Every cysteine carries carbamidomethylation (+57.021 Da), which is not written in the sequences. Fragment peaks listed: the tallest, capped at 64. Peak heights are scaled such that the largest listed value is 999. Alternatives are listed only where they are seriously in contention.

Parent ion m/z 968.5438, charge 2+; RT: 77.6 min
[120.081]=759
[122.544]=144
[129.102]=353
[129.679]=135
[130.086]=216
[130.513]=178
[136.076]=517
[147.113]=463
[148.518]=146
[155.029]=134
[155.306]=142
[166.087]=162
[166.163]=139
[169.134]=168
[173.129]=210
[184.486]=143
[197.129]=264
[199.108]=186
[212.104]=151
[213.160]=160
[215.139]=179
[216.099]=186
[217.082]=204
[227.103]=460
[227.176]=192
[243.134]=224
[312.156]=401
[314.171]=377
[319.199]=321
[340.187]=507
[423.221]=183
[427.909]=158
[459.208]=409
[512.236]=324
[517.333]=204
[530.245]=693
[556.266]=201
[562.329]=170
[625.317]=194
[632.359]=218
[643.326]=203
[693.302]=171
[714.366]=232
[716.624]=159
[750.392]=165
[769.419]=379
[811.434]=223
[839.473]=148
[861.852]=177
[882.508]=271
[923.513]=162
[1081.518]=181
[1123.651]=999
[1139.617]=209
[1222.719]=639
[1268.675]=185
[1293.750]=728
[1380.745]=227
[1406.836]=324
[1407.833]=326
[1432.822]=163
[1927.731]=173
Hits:
#1 DTLEALAVGALLHDIGTVK (confident)
Elemental formula: C86H146N22O28
Calculated mass: 1935.0677 Da
Share of listed intensity explained: 54%
Bond coverage: 11 of 18
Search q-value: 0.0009
Assignments: 147.113 y1, 517.333 y5, 632.359 y6, 769.419 y7, 882.508 y8, 1123.651 y11, 562.329 y11²⁺, 1222.719 y12, 1293.750 y13, 1406.836 y14, 217.082 b2, 459.208 b4, 530.245 b5, 643.326 b6, 714.366 b7, 129.102 y1-H2O, 130.086 y1-NH3, 312.156 b3-H2O, 512.236 b5-H2O, 625.317 b6-H2O, 197.129 int(TL-H2O), 215.139 int(TL), 227.176 int(LL), 243.134 int(LE), 314.171 int(LEA), 1407.833 y14 M+1

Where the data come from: organism=Dehalobacter restrictus. Protein digestion was performed with trypsin. The peptide ions were fragmented by HCD; the mass spectrometer was Orbitrap Exploris 480.